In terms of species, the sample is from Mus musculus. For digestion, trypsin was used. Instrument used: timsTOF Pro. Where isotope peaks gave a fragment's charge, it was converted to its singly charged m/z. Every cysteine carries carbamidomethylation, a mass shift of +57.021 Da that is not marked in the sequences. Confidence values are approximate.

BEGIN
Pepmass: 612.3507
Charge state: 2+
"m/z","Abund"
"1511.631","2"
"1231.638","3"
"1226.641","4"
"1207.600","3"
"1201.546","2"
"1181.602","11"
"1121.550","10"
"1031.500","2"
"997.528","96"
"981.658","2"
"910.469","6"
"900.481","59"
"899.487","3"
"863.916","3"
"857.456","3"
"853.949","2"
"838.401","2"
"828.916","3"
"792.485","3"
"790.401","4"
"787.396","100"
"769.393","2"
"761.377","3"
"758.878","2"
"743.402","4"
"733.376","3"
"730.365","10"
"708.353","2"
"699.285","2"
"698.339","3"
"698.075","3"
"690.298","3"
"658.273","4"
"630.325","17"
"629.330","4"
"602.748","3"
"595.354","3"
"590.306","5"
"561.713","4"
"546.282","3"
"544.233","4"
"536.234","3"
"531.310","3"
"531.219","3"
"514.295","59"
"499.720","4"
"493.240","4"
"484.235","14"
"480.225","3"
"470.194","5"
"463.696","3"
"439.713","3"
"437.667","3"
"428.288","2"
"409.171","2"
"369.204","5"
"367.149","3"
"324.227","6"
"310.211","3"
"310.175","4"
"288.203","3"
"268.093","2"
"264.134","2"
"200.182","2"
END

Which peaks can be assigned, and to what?
288.20 -> y2 +LR, 514.30 -> y4 +PE, 629.33 -> y5 +D, 730.37 -> y6 +T, 787.40 -> y7 +G, 900.48 -> y8 +L, 997.53 -> y9 +P, 324.23 -> b3 +LLP, 769.39 -> y7-H2O

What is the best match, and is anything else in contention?
LLPLGTDPELR
Posterior probability: 0.99
Other possibilities: none

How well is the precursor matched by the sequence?
m/z calculated: 612.3533. Resulting error: -4.3 ppm.

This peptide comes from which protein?
Acyl-coenzyme A thioesterase 9, mitochondrial (Acot9, Q9R0X4), residues 90 to 100; number of other genes with the same peptide: 1.

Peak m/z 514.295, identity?
The signal at m/z 514.295 is annotated y4: the last 4 residues (PELR), charge 1+.

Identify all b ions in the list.
b3.